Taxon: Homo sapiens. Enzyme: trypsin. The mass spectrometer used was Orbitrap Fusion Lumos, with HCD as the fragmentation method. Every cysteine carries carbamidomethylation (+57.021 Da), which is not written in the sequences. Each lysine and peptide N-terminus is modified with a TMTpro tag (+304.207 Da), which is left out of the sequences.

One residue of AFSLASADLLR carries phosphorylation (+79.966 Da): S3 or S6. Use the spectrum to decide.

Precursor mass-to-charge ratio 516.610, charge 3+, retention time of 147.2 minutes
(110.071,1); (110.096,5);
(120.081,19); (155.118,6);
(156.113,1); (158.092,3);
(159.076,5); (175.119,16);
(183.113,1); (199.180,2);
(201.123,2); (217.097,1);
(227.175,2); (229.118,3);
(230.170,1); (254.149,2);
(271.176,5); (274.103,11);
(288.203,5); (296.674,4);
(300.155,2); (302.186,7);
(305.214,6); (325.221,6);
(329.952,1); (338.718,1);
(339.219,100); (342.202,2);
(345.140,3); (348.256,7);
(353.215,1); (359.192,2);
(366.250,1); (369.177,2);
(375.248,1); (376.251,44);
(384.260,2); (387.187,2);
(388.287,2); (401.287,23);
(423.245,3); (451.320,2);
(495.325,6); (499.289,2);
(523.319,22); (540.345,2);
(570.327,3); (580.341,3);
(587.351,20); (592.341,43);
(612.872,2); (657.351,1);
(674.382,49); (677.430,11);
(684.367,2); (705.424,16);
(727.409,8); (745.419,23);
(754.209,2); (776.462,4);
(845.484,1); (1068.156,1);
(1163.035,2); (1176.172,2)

Looking at y6 at 674.382 and y7 at 745.419, the match is with S3, not with S6. Site assignment: S3 (AFS[Phospho]LASADLLR).

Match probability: 99%
Fragment assignments:
m/z 120.08: imm F
m/z 158.09: y1-NH3
m/z 159.08: int(AS)
m/z 175.12: y1
m/z 199.18: int(LL-CO)
m/z 201.12: int(DL-CO)
m/z 227.18: int(LL)
m/z 229.12: int(DL)
m/z 271.18: y2-NH3
m/z 274.10: int(SAD)
m/z 288.20: y2
m/z 300.16: int(ADL)
m/z 305.21: whole tag
m/z 342.20: int(DLL)
m/z 345.14: int(ASAD)
m/z 348.26: a1
m/z 376.25: b1
m/z 384.26: y3-NH3
m/z 387.19: int(SADL)
m/z 401.29: y3
m/z 495.33: a2
m/z 499.29: y4-NH3
m/z 523.32: b2
m/z 570.33: y5-NH3
m/z 587.35: y5
m/z 592.34: b3-H3PO4
m/z 657.35: y6-NH3
m/z 674.38: y6
m/z 705.42: b4-H3PO4
m/z 727.41: y7-H2O
m/z 745.42: y7
m/z 776.46: b5-H3PO4